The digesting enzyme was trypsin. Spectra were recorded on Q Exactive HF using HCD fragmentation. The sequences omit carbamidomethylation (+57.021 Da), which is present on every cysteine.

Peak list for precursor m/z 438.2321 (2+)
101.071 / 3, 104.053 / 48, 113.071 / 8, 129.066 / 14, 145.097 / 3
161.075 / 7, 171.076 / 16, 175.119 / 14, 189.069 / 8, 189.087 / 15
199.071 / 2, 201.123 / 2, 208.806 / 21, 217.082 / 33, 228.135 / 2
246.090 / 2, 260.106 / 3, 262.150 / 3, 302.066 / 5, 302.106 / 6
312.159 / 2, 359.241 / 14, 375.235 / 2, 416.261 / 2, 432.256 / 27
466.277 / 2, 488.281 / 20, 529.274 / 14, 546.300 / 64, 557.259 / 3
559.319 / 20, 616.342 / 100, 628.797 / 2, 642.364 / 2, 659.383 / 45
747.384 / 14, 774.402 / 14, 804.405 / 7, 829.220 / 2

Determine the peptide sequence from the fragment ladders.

The neutral mass of the precursor (m/z 438.2321, 2+) is 874.450 Da.

y series | from C-terminus | start H2O + H+ (19.018):
y1 175.119: +156.101 = R
y2 262.150: +87.031 = S
y3 375.235: +113.085 = L/I
y4 432.256: +57.021 = G
y5 546.300: +114.044 = N
y6 659.383: +113.083 = L/I
Delta mass, final y ion to intact peptide (MH+): 216.07 = possibly D + T, or E + S (order not shown)

Putting the steps together: [216.07 Da]LNGLSR. This is not a full sequence. I and L are not distinguished.

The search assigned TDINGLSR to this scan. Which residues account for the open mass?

- TD: calculated 216.075, observed 216.07
Whole peptide: calculated 874.451 Da, measured 874.450.

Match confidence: very strong, 99%
Fragment assignments: y(1) +R (175.12), y(2) +S (262.15), y(3) +L (375.24), y(4) +G (432.26), y(5) +N (546.30), y(6) +I (659.38), b(2) +TD (217.08), y(5)-NH3 (529.27), b(2)-H2O (199.07), b(3)-H2O (312.16), a(2) (189.09), LS internal (201.12), IN internal (228.14)
Apparently also in the isolation window: AGMGAEAIR/2 at m/z 438.22, with b(2) (129.07), b(3) (260.11), y(3) (359.24), y(4) (488.28), y(5) (559.32), y(6) (616.34), y(7) (747.38), y(8) (804.41)